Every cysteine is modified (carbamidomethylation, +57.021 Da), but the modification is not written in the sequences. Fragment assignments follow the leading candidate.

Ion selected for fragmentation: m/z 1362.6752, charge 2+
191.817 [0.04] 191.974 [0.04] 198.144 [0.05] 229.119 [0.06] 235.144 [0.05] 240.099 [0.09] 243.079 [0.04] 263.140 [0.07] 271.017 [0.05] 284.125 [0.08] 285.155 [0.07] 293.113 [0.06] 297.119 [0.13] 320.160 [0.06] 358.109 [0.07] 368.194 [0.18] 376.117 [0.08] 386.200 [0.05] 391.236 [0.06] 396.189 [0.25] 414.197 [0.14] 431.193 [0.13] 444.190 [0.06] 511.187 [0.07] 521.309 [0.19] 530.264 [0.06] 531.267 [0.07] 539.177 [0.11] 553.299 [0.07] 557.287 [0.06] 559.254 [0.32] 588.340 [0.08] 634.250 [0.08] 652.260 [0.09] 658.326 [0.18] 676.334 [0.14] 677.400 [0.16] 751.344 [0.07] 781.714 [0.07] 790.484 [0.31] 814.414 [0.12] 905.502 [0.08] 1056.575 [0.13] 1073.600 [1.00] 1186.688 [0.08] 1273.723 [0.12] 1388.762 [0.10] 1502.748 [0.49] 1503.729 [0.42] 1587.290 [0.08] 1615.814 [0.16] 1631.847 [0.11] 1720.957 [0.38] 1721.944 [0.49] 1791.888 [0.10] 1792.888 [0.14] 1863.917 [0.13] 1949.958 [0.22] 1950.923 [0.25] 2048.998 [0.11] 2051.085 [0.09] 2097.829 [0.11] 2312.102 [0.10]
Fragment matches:
* 229.119 = int DL
* 235.144 = int VY-CO
* 240.099 = b2-H2O
* 263.140 = int VY
* 284.125 = int PAD
* 285.155 = int QGV
* 297.119 = b3-H2O
* 320.160 = int GVY
* 396.189 = b4-H2O
* 414.197 = b4
* 521.309 = y4
* 553.299 = int PADLGV
* 559.254 = b5-H2O
* 658.326 = b6-H2O
* 676.334 = b6
* 677.400 = y6
* 790.484 = y7
* 905.502 = y8
* 1056.575 = y10-NH3
* 1073.600 = y10
* 1186.688 = y11
* 1273.723 = y12
* 1388.762 = y13
* 1631.847 = y15
* 1791.888 = y16
* 1792.888 = y16 isotope
* 1949.958 = y18
* 2048.998 = y19
Candidates, best first: {"EQGVYVVSACGWDSIPADLGVNFLK": "confident, 99%"}
Modified residues: only the fixed ones | Chemical formula: C123H186N30O38S | Calculated mass: 2723.3265 Da | Error: +3.4 ppm | Explained intensity: 50% | Cleavages seen: 13 of 24 | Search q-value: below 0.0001 | Neutral mass: 2723.336 Da

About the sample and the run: Proteolysis was carried out with trypsin. Fragmentation: HCD.